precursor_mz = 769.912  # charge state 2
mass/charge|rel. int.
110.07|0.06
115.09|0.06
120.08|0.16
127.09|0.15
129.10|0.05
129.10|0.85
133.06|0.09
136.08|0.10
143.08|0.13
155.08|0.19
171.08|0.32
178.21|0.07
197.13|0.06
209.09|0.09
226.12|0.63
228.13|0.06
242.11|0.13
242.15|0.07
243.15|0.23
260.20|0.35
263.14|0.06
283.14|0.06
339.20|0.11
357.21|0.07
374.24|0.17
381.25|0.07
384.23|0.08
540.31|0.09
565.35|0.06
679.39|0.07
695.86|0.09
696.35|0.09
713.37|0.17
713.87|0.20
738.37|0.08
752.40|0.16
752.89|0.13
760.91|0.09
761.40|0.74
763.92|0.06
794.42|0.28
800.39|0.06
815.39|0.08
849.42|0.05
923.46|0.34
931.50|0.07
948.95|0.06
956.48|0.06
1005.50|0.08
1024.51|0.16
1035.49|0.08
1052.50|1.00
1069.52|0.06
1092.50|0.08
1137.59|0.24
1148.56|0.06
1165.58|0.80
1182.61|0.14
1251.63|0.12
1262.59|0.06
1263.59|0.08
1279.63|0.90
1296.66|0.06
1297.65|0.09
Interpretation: [Gln->pyro-Glu]-QLAIRNDEELNKL
Probability correct: 99%
Not ruled out: n/a
Elemental formula: C66H111N19O23; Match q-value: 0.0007; Order not fixed by the main ion series: Q1-R5, K12-L13
Peak assignments: y2 at 260.20, y3 at 374.24, b5 at 565.35, b6 at 679.39, b7 at 794.42, b8 at 923.46, b9 at 1052.50, b10 at 1165.58, b11 at 1279.63, y3-NH3 at 357.21, b10-NH3 at 1148.56, b11-NH3 at 1262.59, b12-NH3^2 at 695.86, a2 at 197.13, a9 at 1024.51, a10 at 1137.59, a11 at 1251.63, p-H2O^2 at 760.91, p-NH3^2 at 761.40, int. LN at 228.13, int. NK at 243.15, b12-NH3^2 iso1 at 696.35, b11-NH3 iso1 at 1263.59

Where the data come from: Organism(s): Homo sapiens. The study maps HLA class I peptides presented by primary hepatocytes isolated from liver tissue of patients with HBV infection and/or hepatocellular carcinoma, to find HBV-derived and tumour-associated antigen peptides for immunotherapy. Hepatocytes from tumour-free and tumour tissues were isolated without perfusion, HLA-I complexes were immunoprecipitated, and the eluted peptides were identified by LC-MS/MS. The sample: extract: HLA-I bound peptides (immunoprecipitation). Which protease was used? None; the peptides were measured undigested. Precursors were fragmented using HCD; instrument: Orbitrap Fusion Lumos.